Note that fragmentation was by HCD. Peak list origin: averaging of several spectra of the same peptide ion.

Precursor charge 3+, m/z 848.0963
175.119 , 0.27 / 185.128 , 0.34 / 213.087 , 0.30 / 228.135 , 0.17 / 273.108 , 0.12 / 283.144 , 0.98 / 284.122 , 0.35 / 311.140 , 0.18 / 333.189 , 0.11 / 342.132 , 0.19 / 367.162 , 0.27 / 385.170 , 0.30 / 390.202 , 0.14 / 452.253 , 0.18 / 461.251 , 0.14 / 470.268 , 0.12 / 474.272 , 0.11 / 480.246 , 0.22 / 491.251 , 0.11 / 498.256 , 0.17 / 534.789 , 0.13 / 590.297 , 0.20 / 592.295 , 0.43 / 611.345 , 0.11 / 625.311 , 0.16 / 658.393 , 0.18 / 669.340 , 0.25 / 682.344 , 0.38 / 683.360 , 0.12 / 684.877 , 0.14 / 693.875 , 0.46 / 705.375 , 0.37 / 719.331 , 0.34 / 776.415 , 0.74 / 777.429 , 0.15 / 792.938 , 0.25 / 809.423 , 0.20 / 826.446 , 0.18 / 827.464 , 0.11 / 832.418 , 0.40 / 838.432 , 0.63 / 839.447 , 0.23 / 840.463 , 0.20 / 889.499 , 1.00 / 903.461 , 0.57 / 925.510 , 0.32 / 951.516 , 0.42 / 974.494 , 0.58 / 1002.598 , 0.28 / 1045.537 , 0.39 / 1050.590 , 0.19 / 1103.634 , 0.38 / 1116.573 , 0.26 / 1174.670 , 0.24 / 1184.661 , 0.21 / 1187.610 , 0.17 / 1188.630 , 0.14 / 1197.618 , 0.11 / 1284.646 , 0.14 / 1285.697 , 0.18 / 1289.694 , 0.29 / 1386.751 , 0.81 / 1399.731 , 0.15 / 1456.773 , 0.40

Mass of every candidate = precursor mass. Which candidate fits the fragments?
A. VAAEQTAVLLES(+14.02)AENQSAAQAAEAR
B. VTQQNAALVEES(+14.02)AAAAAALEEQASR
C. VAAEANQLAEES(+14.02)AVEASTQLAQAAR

Chosen: B (VTQQNAALVEES(+14.02)AAAAAALEEQASR).

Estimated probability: 99%
Marked peaks: 175.119 [y1], 333.189 [y3], 461.251 [y4], 590.297 [y5], 625.311 [b6-NH3], 719.331 [y6], 809.423 [b8-NH3], 826.446 [b8], 832.418 [y7], 903.461 [y8], 925.510 [b9], 974.494 [y9], 1045.537 [y10], 1116.573 [y11], 1187.610 [y12], 1188.630 [y12 13C], 1284.646 [b12]